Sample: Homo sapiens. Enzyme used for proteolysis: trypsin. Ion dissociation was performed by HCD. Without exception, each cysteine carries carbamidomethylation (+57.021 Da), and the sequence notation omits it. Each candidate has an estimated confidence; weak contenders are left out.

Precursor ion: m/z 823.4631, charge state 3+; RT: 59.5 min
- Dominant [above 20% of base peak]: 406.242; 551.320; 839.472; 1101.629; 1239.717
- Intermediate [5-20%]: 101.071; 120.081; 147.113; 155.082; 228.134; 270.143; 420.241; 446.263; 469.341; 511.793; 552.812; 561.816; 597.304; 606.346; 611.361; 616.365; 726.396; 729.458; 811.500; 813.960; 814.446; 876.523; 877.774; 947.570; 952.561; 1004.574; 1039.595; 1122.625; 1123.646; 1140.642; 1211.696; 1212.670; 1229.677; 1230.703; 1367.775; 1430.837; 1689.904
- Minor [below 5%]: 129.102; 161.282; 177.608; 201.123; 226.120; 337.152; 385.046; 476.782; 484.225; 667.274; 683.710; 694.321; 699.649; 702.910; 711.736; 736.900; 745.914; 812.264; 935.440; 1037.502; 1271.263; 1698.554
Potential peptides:
1. LDLRNNIISTVQPGAFLGLGELK, probability 99%
Elemental formula: C111H186N30O33 | Calculated monoisotopic mass: 2467.3799 Da | Error: -5.0 ppm | Share of listed intensity explained: 73% | Backbone bonds with an ion: 14 of 22 | Source protein: Adhesion G protein-coupled receptor A2 (ADGRA2, Q96PE1) | Protein positions: 113-135 | Species: Homo sapiens | Stretches of unproven order: L1-N6, G18-L19, G20-L22
Annotation:
101.07,Imm-Q
120.08,Imm-F
129.10,y1-H2O
147.11,y1
155.08,PG internal
201.12,a2
226.12,QP internal
228.13,NI internal
420.24,b7++
446.26,y4
476.78,b8++
511.79,b9-NH3++
551.32,y11++
561.82,b10-H2O++
606.35,y12-H2O++
611.36,b11-H2O++
616.37,y6
726.40,b6
729.46,y7
839.47,b7
876.52,y8
947.57,y9
952.56,b8
1004.57,y10
1039.60,b9
1101.63,y11
1122.63,b10-H2O
1140.64,b10
1211.70,y12-H2O
1212.67,y12-NH3
1229.68,y12
1239.72,b11
1367.78,b12